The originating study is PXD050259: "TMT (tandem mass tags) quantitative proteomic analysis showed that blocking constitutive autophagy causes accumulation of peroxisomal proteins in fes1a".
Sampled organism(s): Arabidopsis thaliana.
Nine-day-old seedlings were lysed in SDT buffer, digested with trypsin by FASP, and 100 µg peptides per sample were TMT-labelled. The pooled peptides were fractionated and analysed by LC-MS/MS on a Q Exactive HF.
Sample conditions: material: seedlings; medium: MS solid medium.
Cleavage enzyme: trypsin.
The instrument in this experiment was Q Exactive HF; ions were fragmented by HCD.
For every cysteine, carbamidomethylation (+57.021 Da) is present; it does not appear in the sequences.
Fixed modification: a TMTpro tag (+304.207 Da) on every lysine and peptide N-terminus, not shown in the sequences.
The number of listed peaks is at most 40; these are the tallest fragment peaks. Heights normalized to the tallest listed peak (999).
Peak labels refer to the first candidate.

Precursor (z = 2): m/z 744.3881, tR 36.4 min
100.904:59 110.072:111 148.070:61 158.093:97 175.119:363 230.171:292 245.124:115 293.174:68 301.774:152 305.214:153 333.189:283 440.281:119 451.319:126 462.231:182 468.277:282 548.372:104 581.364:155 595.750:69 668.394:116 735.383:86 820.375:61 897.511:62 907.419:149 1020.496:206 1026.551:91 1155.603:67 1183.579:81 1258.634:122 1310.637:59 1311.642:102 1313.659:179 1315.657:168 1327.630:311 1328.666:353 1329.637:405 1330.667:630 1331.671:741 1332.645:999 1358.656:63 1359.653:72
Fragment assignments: 158.093 = y1-NH3 | 175.119 = y1 | 245.124 = y2-NH3 | 305.214 = tag ion | 333.189 = y3 | 440.281 = a1 | 462.231 = y4 | 468.277 = b1 | 581.364 = b2 | 668.394 = b3 | 735.383 = prec-H2O 2+ | 820.375 = y7 | 897.511 = b5 | 907.419 = y8 | 1020.496 = y9 | 1026.551 = b6 | 1155.603 = b7 | 1313.659 = b9
Peptide call: YLSTQEEASR
Estimated confidence: 0.99
Modifications: only the fixed ones; Elemental formula: C57[13C]7H103N15[15N]2O23; Calculated monoisotopic mass: 1486.7588 Da; Precursor error: +1.9 ppm; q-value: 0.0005; Precursor neutral mass: 1486.762 Da